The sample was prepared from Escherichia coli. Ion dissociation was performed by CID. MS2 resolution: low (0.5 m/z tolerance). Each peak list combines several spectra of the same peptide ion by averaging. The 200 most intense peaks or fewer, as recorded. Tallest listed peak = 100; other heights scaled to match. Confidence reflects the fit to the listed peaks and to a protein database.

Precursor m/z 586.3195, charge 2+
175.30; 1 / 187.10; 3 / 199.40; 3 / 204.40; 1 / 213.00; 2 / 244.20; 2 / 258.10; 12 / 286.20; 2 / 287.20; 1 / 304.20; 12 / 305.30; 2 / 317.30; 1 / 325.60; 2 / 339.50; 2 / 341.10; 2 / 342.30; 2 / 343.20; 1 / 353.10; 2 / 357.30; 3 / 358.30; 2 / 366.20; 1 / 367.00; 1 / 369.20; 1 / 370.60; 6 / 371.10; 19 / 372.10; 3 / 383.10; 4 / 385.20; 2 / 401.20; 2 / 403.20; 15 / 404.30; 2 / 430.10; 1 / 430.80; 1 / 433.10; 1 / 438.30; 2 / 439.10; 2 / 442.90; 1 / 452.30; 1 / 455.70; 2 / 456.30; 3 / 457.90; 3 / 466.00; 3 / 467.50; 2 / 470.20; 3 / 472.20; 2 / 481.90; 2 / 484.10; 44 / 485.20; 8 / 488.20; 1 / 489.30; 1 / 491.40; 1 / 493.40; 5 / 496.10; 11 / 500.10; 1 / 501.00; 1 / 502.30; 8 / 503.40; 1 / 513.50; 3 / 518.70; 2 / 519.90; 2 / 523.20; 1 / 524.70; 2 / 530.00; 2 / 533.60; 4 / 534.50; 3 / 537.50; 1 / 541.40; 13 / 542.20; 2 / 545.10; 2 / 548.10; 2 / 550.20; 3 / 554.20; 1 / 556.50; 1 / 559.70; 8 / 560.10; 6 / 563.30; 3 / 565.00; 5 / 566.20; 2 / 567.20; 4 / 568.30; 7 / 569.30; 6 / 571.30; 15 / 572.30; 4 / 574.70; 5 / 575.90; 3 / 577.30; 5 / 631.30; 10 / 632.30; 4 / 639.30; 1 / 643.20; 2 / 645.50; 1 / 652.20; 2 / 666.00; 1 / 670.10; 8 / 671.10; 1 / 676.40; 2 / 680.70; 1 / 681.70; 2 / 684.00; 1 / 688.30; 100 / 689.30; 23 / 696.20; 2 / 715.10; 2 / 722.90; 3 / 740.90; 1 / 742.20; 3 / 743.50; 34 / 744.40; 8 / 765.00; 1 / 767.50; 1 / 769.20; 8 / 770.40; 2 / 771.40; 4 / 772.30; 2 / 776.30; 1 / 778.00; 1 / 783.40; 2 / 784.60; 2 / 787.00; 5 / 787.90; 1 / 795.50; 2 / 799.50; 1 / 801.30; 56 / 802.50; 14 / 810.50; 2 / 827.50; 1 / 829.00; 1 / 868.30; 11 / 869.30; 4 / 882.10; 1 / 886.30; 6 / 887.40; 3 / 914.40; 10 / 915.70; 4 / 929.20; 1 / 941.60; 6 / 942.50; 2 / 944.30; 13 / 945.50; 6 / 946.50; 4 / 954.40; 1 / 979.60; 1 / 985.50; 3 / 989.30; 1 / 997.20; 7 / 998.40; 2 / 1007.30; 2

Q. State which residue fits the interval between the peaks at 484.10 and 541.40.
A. The difference is 57.30, which corresponds to glycine (G), residue mass 57.02.

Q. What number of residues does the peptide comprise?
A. Peptide length = 11 residues.

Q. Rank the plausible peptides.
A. DAALIGEVVER
Certainty: near certain

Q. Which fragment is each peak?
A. b2+ 187.10, b3+ 258.10, y2+ 304.20, b4-H2O+ 353.10, b4+ 371.10, b4+ isotope 372.10, y3+ 403.20, y3+ isotope 404.30, b5+ 484.10, y4+ 502.30, y4+ isotope 503.40, b6+ 541.40, y5+ 631.30, y5+ isotope 632.30, b7+ 670.10, b7+ isotope 671.10, y6+ 688.30, y6+ isotope 689.30, b8+ 769.20, y7-H2O+ 783.40, y7+ 801.30, b9+ 868.30, b9+ isotope 869.30, y8+ 914.40, y9+ 985.50

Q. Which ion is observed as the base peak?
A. The identity of the m/z 688.30 peak is y6+: the last 6 residues (GEVVER), charge 1+.

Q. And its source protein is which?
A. Carbamoyl dehydratase HypE (hypE, P24193), residues 299 to 309.